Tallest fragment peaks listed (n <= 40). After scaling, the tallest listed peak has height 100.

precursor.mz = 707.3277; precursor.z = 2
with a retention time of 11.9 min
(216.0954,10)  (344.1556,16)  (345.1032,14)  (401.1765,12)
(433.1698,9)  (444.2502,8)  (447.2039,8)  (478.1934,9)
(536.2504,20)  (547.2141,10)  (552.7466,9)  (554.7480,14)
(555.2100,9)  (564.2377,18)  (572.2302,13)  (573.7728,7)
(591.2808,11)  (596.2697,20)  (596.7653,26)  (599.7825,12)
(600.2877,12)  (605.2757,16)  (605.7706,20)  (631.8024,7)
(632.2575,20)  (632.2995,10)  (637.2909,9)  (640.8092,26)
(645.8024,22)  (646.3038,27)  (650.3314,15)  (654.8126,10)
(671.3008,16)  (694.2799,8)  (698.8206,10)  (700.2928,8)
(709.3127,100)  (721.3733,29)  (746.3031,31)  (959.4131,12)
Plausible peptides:
1. SQQGYEATKDTVS: 0.99
Formula: C58H92N16O25 | Monoisotopic mass: 1412.6420 Da | Mass error: -0.8 ppm | Cleavages seen: 9 of 12 | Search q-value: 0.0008 | Taxon: Cicer arietinum
Annotation: 216.10 (b2), 344.16 (b3), 401.18 (b4), 478.19 (int(QGYE)), 547.21 (b5-NH3), 554.75 (b10++), 564.24 (b5), 591.28 (y11-NH3++), 596.27 (b11-H2O++), 596.77 (b11-NH3++), 599.78 (y11++), 600.29 (y11++ isotope), 605.28 (b11++), 645.80 (b12-H2O++), 646.30 (b12-NH3++), 650.33 (y6), 654.81 (b12++), 698.82 (precursor-NH3++), 721.37 (y7), 746.30 (b7-H2O)

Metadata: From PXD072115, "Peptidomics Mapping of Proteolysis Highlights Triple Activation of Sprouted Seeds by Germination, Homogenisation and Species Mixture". MS/MS acquired on timsTOF Pro.